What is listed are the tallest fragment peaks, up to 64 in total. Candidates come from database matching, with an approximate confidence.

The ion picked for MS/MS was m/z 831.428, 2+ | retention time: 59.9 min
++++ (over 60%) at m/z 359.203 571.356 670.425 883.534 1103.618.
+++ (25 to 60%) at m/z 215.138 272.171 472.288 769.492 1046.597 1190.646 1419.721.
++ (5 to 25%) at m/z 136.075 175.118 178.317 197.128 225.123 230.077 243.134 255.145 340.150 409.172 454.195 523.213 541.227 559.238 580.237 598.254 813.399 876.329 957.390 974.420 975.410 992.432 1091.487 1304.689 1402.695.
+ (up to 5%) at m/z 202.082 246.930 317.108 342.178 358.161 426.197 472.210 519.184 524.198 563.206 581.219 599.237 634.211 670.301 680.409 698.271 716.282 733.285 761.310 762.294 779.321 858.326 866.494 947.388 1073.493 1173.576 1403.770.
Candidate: ELDNSGYNVVVISPR
Reliability: 0.99
Chemical formula: C72H116N20O25; Calculated mass: 1660.8420 Da; Cleavages seen: 13 of 14; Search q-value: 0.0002; Order not fixed by the main ion series: E1-L2
Fragment annotation:
ion	m/z
Y immonium	136.075
y1	175.118
internal NS	202.082
a2	215.138
b2-18	225.123
internal DN	230.077
b2	243.134
y2-17	255.145
y2	272.171
internal DNS	317.108
b3-18	340.150
y3-17	342.178
b3	358.161
y3	359.203
b4-18	454.195
y4	472.288
b5-18	541.227
b5	559.238
y5	571.356
b6-17	599.237
y6	670.425
b7-18	761.310
b7-17	762.294
y7	769.492
b7	779.321
b8-17	876.329
y8	883.534
b9-18	974.420
b9-17	975.410
b9	992.432
y9	1046.597
b10-18	1073.493
y10	1103.618
y11	1190.646
y12	1304.689
y13-17	1402.695
y13	1419.721

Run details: Organisms in this study: Yarrowia lipolytica and Rhodotorula toruloides. The sample: strain: IFO0880; material: cells; method: label-free data-dependent acquisition, Orbitrap Fusion Lumos. enzyme=trypsin. The method of fragmentation was HCD.